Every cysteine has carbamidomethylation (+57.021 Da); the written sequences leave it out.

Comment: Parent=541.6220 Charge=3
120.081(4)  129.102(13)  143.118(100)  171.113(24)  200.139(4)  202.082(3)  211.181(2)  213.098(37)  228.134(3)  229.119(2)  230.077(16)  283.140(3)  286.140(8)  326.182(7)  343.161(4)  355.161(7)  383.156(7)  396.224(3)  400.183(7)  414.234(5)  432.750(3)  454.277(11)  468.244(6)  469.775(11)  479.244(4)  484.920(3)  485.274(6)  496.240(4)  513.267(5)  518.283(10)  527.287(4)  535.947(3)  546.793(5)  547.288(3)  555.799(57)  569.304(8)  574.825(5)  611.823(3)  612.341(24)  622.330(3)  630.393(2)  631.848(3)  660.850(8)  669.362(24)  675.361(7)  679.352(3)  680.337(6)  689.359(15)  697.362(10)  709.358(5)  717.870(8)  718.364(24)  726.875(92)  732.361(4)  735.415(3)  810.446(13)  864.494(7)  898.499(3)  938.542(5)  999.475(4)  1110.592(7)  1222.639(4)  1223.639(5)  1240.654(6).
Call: GIDNLGDKLQDKLHG
Confidence in the match: 99%
PTMs: none
Elemental formula: C69H115N21O24
Monoisotopic mass: 1621.8424 Da
Share of listed intensity explained: 83%
Backbone bonds with an ion: 12 of 14
Observed mass: 1621.844 Da
Residues the ladder does not order: G1-I2, H14-G15
Marked peaks: 213.098 = y2, 326.182 = y3, 454.277 = y4, 569.304 = y5, 697.362 = y6, 810.446 = y7, 938.542 = y8, 469.775 = y8^2, 527.287 = y9^2, 1110.592 = y10, 555.799 = y10^2, 612.341 = y11^2, 669.362 = y12^2, 726.875 = y13^2, 484.920 = y13^3, 171.113 = b2, 286.140 = b3, 400.183 = b4, 513.267 = b5, 679.352 = y6-H2O, 680.337 = y6-NH3, 518.283 = y9-H2O^2, 546.793 = y10-H2O^2, 547.288 = y10-NH3^2, 660.850 = y12-NH3^2, 717.870 = y13-H2O^2, 718.364 = y13-NH3^2, 383.156 = b4-NH3, 496.240 = b5-NH3, 143.118 = a2, 485.274 = a5, 535.947 = precursor-NH3^3, 200.139 = internal-NL-CO, 202.082 = internal-DN-CO, 228.134 = internal-NL, 229.119 = internal-ID, 230.077 = internal-DN, 343.161 = internal-IDN, 414.234 = internal-LGDK

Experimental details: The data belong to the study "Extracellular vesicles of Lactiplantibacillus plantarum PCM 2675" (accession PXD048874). Conditions of this sample: organism: Lactiplantibacillus plantarum; strain: PCM 2675; material: extracellular vesicles; medium: MRS agar. Digestion was done with trypsin. For these measurements the instrument was Q Exactive HF.